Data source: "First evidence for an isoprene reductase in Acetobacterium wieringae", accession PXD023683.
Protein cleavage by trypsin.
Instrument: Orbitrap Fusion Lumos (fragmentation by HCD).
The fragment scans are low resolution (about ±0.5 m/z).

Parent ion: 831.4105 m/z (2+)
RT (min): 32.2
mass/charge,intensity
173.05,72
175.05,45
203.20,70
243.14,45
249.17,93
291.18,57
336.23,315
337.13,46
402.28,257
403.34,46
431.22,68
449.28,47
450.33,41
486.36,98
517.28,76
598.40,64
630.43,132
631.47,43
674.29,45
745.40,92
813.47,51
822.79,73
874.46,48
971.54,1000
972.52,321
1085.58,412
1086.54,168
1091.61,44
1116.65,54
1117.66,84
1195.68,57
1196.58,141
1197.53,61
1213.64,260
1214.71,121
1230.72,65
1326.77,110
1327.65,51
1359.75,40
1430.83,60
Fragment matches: 175.05 -> y1; 402.28 -> y4; 517.28 -> y5; 630.43 -> y6; 745.40 -> y7; 874.46 -> y8; 971.54 -> y9; 486.36 -> y9++; 1085.58 -> y10; 1213.64 -> y11; 1326.77 -> y12; 173.05 -> b2; 336.23 -> b3; 449.28 -> b4; 1195.68 -> y11-H2O; 1196.58 -> y11-NH3; 598.40 -> y11-H2O++; 431.22 -> b4-H2O; 674.29 -> b6-NH3; 1117.66 -> a10; 403.34 -> y4 isotope; 631.47 -> y6 isotope; 972.52 -> y9 isotope; 1086.54 -> y10 isotope; 1197.53 -> y11-NH3 isotope; 1214.71 -> y11 isotope; 1327.65 -> y12 isotope
Interpretation: TAYLQNPEDIDGGIR
ID confidence: near certain
Elemental formula: C71H112N20O26
Precursor mass error: +0.5 ppm
Bond coverage: 11 of 14
Order taken from the database: T1-A2, G12-I14